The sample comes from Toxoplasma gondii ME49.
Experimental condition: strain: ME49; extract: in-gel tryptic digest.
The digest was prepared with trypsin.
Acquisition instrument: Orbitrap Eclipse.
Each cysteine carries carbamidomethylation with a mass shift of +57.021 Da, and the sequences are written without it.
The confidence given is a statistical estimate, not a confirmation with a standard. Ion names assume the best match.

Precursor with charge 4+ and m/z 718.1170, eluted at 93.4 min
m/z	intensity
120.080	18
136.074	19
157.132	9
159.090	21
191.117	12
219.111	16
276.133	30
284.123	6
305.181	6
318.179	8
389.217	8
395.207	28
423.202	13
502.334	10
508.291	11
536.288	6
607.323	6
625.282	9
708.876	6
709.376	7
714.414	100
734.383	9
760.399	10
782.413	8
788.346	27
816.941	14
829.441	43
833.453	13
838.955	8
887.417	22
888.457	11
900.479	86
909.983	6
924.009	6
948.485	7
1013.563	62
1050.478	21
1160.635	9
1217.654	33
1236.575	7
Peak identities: 625.282 -> y5+, 788.346 -> y6+ +Y, 887.417 -> y7+ +V, 1050.478 -> y8+ +Y, 284.123 -> b3+ +PGE, 734.383 -> b7+, 833.453 -> b8+ +V, 760.399 -> b15++, 816.941 -> b16++ +L, 909.983 -> b17++ +W, 389.217 -> int. GFAL, 120.080 -> F immonium, 136.074 -> Y immonium, 159.090 -> W immonium
Best hit: PGEVTHLVGKPEGFALWYVYDEYAK with an M+1 precursor, probability 0.90
Modifications: none
Chemical formula: C137H194N30O38
Calculated monoisotopic mass: 2867.4170 Da
Matched intensity: 27%
Backbone bonds with an ion: 9 of 24
Looks chimeric with: FAGFLADPDILTR, 2+, precursor 718.38. Ions: 219.111 -> b2+, 276.133 -> b3+, 423.202 -> b4+, 502.334 -> y4+, 536.288 -> b5+, 607.323 -> b6+, 714.414 -> y6+, 829.441 -> y7+, 900.479 -> y8+, 1013.563 -> y9+, 1160.635 -> y10+, 1217.654 -> y11+